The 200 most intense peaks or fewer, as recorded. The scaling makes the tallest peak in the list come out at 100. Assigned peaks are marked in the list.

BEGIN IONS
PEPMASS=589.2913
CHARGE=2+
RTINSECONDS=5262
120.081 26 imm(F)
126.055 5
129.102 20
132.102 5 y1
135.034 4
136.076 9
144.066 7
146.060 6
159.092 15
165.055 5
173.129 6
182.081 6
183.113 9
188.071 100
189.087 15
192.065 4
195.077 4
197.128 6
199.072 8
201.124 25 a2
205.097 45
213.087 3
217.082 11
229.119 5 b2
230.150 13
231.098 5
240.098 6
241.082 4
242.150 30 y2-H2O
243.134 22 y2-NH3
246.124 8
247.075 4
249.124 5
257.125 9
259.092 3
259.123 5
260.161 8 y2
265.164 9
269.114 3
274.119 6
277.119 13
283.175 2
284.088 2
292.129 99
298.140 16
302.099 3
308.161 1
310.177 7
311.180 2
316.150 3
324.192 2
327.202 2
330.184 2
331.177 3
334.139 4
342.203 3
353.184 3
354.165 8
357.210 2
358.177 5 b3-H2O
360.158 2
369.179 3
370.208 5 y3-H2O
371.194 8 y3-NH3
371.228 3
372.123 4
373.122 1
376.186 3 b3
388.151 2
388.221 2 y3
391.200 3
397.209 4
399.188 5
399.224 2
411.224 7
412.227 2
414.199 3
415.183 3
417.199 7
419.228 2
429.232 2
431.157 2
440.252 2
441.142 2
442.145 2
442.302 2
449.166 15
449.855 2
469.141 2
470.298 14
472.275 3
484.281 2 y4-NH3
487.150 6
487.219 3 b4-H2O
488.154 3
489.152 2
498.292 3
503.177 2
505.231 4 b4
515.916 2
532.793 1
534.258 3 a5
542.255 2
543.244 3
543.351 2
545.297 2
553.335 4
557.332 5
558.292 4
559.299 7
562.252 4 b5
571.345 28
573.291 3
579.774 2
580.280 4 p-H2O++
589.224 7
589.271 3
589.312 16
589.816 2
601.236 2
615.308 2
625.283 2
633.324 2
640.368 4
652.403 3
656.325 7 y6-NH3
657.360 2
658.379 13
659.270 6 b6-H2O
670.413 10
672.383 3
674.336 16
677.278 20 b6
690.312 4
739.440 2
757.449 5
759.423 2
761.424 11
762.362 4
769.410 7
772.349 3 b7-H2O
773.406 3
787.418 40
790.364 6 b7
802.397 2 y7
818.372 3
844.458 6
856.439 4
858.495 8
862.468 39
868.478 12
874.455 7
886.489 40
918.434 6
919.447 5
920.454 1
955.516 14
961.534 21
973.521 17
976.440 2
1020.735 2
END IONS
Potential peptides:
  EVFEGDIQQL, 90%
PTMs: none | Share of listed intensity explained: 16% | Backbone bonds with an ion: 8 of 9 | Protein's organism: Homo sapiens | Precursor neutral mass: 1176.568 Da | Residues the ladder does not order: E1-V2
Likely interfering peptide: DTVTKELVSW, charge 2, m/z 589.31; its peaks: 205.097 is y1 | 217.082 is b2 | 292.129 is y2 | 316.150 is b3 | 391.200 is y3 | 417.199 is b4 | 545.297 is b5 | 633.324 is y5 | 674.336 is b6 | 761.424 is y6 | 787.418 is b7 | 862.468 is y7 | 886.489 is b8 | 961.534 is y8 | 973.521 is b9

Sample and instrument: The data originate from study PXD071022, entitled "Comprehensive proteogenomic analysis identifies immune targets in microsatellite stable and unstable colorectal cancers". Source organism: Homo sapiens. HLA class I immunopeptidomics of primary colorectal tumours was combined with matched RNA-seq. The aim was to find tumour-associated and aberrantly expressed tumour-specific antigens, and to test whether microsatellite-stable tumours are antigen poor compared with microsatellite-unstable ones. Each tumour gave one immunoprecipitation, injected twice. Conditions of this sample: material: primary tumor tissue (large intestine); clinical group: colorectal adenocarcinoma; extract: HLA class I peptides (W6/32 immunoprecipitation). Digestion protocol: none (no protease). The mass spectrometer used for acquisition was Orbitrap Ascend.